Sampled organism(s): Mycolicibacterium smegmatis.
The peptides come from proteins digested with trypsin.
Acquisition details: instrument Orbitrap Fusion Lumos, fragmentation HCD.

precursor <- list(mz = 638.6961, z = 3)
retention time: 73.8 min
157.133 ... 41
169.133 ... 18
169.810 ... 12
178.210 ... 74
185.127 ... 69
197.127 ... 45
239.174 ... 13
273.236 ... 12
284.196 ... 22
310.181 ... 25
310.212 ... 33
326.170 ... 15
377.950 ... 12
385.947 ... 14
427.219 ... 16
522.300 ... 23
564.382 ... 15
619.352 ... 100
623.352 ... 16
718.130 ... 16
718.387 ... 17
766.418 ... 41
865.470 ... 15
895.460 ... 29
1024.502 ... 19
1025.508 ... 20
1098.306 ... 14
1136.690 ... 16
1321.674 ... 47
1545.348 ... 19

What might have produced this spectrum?
1. ALVPVLPSIEEFPYAIR: near certain

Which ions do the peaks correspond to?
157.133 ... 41 a2
169.133 ... 18 int(VP-CO)
169.810 ... 12 n/a
178.210 ... 74 n/a
185.127 ... 69 b2
197.127 ... 45 int(VP)
239.174 ... 13 n/a
273.236 ... 12 n/a
284.196 ... 22 b3
310.181 ... 25 y5(2+)
310.212 ... 33 int(LVP)
326.170 ... 15 n/a
377.950 ... 12 n/a
385.947 ... 14 n/a
427.219 ... 16 int(PSIE)
522.300 ... 23 y4
564.382 ... 15 n/a
619.352 ... 100 y5
623.352 ... 16 n/a
718.130 ... 16 n/a
718.387 ... 17 n/a
766.418 ... 41 y6
865.470 ... 15 y15(2+)
895.460 ... 29 y7
1024.502 ... 19 y8
1025.508 ... 20 y8+i
1098.306 ... 14 n/a
1136.690 ... 16 n/a
1321.674 ... 47 y11
1545.348 ... 19 n/a

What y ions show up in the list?
y4, y5, y6, y7, y8, y11 and y15.

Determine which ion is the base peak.
The signal at m/z 619.352 is annotated y5: the last 5 residues (PYAIR), charge 1+.